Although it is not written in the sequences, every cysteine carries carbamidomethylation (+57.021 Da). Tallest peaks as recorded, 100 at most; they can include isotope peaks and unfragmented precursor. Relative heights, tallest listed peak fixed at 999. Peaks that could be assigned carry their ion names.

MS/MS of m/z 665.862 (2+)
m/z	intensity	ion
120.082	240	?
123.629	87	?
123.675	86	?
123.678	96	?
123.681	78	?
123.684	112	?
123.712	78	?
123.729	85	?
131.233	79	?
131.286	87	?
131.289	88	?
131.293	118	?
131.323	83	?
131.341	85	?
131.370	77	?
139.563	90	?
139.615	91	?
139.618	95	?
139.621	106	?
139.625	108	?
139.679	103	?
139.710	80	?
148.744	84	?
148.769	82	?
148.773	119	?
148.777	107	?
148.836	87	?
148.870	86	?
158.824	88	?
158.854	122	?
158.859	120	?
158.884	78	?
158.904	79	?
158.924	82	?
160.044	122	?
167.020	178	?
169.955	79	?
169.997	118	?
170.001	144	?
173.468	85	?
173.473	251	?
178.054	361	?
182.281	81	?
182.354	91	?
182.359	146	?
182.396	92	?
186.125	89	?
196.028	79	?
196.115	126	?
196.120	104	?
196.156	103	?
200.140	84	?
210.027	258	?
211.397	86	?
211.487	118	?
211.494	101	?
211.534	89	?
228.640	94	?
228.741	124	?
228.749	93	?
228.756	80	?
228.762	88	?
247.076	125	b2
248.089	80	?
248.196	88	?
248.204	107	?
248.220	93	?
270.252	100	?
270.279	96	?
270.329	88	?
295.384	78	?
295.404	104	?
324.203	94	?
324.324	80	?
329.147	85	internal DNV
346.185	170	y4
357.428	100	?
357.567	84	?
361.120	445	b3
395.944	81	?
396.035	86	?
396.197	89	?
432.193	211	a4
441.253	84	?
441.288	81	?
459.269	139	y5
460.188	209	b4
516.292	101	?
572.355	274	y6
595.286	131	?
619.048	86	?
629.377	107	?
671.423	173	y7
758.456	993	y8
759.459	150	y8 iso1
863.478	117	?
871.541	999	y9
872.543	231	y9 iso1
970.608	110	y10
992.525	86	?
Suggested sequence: MDNVISVILGGGR
Certainty: 99%
Mods: none; Chemical formula: C56H99N17O18S; Calculated monoisotopic mass: 1329.7075 Da; Explained intensity: 32%; Bonds covered: 8 of 12; Protein match: Glucose-1-phosphate adenylyltransferase (glgC, Q1PUT0); Protein's organism: Kuenenia stuttgartiensis; Neutral mass: 1329.709 Da
Probably mixed in: THNLEPYFESFINNLR, 3+, precursor 665.33. Ions: y4 516.292, b5 595.286, y5 629.377, y7 863.478, y8 992.525

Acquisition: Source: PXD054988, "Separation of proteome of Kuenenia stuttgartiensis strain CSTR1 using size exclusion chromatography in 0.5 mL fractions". This sample is of Candidatus Kuenenia stuttgartensis origin. Recorded for this sample: run type: fraction series; strain: CSTR1; material: cell extract; extract: size exclusion fraction F18 (0.5 mL); fraction: F18. Digest: trypsin. Fragmentation: HCD; instrument: Orbitrap Fusion.